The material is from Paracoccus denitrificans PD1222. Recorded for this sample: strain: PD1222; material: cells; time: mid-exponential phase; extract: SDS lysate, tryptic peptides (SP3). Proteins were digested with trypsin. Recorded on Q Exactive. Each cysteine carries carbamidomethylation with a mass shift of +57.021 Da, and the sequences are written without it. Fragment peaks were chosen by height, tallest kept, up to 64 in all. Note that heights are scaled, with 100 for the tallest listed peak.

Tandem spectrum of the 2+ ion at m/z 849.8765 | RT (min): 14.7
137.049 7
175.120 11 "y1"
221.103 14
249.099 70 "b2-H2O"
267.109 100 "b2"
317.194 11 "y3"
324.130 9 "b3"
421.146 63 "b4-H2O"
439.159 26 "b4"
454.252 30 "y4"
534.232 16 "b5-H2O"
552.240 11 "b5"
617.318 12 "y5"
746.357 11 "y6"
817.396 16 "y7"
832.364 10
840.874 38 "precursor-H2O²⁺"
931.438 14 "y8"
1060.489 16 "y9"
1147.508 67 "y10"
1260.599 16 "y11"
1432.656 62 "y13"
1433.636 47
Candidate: EHGDLSENAEYHAAR
Chance of being right: 0.99
Chemical formula: C70H103N23O27; Precursor mass error: -0.5 ppm; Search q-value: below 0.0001; Source protein: Transcription elongation factor GreA (greA, A1AZ46); Species: Paracoccus denitrificans